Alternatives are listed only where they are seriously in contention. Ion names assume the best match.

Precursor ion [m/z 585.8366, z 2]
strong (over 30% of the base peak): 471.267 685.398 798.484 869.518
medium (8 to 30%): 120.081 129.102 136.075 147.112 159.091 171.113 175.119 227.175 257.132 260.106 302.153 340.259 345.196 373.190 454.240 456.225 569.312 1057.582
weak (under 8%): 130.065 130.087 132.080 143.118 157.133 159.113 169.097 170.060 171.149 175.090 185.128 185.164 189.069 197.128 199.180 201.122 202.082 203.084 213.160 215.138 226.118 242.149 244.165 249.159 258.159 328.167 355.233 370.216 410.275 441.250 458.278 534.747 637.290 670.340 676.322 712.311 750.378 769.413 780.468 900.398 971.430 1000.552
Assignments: 143.118: a2, 157.133: int AL-CO, 171.113: b2, 175.090: int MA-CO, 175.119: y1, 185.128: int AL, 189.069: int GM, 197.128: int LT-H2O, 203.084: int MA, 215.138: int LT, 226.118: int PQ, 260.106: int GMA, 302.153: b3, 345.196: a4, 373.190: b4, 454.240: y4-NH3, 471.267: y4, 569.312: b6-H2O, 685.398: y6, 780.468: y7-H2O, 798.484: y7, 869.518: y8, 1000.552: y9, 1057.582: y10
Plausible peptides: {"LGMALTIPQAR": "99%"}
PTMs: none
Formula: C51H91N15O14S
Intensity explained: 63%
Bond coverage: 7 of 10
Protein: Small ribosomal subunit protein uS4c (rps4, P56799)
Residues: 98-108
Organism: Arabidopsis thaliana
Order not shown by the fragments: T6-I7, P8-A10

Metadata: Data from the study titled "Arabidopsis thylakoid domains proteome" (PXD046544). Species sampled: Arabidopsis thaliana. Experimental condition: strain: Col-0; genotype: wild type; material: thylakoid stroma lamellae fraction. Proteolysis: trypsin. MS2 spectra: HCD, acquired on Q Exactive.